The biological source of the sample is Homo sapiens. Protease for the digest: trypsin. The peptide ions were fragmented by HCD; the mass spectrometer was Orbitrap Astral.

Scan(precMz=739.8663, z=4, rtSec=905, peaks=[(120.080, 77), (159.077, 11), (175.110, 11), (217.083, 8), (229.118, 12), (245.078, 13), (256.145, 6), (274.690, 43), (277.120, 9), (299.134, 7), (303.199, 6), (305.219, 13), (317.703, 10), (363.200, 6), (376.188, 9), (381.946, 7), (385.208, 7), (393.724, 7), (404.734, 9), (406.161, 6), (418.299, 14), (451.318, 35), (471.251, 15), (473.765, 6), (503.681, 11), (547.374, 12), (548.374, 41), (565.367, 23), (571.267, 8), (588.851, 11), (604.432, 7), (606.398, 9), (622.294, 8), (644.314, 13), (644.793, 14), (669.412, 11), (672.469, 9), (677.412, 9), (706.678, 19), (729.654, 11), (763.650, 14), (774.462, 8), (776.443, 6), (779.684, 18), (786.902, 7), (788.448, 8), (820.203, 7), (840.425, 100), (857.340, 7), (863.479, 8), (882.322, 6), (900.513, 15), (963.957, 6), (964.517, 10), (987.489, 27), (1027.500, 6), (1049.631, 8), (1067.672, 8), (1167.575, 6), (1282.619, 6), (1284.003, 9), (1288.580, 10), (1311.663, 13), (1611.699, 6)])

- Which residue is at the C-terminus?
  Lysine, symbol K.

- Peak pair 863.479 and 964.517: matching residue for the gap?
  Gap of 101.038 observed, consistent with residue mass 101.048 for threonine (T).

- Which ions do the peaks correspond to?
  [(451.318, "y1"), (548.374, "y2"), (274.690, "y2++"), (677.412, "y3"), (863.479, "y5"), (964.517, "y6"), (418.299, "b1"), (565.367, "b2"), (840.425, "b4"), (987.489, "b5"), (1288.580, "b8"), (788.448, "y4-H2O"), (473.765, "y6-H2O++"), (159.077, "TG internal"), (217.083, "DT internal"), (229.118, "EV internal"), (245.078, "DE internal"), (277.120, "EF internal"), (376.188, "FEV internal"), (406.161, "EFE internal"), (120.080, "F immonium")]

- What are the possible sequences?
  1. [+304.2071]-LFC[+57.0215]DFGDEFEVLDTTGEEPK[+304.2071] 0.99

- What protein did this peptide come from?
  Ubiquitin-like modifier-activating enzyme 6 (UBA6, A0AVT1), residues 195 to 214.

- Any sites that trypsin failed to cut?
  No site was missed.